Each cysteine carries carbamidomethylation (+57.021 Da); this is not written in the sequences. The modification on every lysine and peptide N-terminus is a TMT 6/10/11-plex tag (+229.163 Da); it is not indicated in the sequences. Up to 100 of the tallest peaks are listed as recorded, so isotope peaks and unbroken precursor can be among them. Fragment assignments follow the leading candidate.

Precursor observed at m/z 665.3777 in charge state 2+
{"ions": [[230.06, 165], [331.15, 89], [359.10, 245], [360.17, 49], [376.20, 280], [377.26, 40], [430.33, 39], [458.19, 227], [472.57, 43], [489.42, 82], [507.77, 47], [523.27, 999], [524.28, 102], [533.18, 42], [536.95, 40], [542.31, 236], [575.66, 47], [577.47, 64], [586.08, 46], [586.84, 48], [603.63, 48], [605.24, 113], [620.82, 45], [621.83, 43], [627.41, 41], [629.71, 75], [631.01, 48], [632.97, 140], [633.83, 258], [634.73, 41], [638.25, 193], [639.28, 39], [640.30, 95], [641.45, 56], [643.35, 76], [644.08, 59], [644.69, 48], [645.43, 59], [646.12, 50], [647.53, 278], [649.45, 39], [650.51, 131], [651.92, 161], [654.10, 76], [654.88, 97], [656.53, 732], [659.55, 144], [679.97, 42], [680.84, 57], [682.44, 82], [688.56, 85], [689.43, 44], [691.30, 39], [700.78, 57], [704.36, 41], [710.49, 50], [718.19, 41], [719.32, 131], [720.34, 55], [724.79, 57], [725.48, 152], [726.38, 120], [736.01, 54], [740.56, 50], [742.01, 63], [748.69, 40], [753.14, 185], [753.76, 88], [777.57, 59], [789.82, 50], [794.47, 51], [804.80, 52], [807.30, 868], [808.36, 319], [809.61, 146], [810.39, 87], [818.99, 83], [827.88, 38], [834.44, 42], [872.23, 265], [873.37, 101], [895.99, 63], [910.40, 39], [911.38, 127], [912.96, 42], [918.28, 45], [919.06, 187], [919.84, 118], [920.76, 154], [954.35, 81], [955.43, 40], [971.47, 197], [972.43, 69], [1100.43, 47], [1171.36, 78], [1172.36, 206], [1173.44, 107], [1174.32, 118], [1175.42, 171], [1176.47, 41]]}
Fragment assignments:
- y1, 376.20
- y2, 523.27
- y3, 638.25
- y6, 971.47
- b1, 359.10
- b2, 458.19
- b3, 605.24
- b5, 807.30
- b6, 954.35
- a1, 331.15
- parent-18^2+, 656.53
- b1 M+1, 360.17
- y1 M+1, 377.26
- y2 M+1, 524.28
- y3 M+1, 639.28
- b5 M+1, 808.36
- b6 M+1, 955.43
- y6 M+1, 972.43
What it could be:
- EVFSDFK 98%
Modifications: only the fixed ones
Elemental formula: C57[13C]8H98N10[15N]2O17
Calculated monoisotopic mass: 1328.7382 Da
Precursor mass error: +2.0 ppm
Bonds covered: 6 of 6
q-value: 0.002
Residues the ladder does not order: none

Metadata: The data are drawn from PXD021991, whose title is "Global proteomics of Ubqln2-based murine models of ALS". Species in the dataset: Homo sapiens and Mus musculus. Recorded for this sample: material: hippocampus; tmt channels: Ubqln2 knockout and wild type littermates mixed; method: TMT10-plex SPS-MS3, Orbitrap Fusion; fraction: 8. The peptides come from proteins digested with trypsin. Precursors were fragmented using CID. Fragment m/z values are accurate only to about 0.5.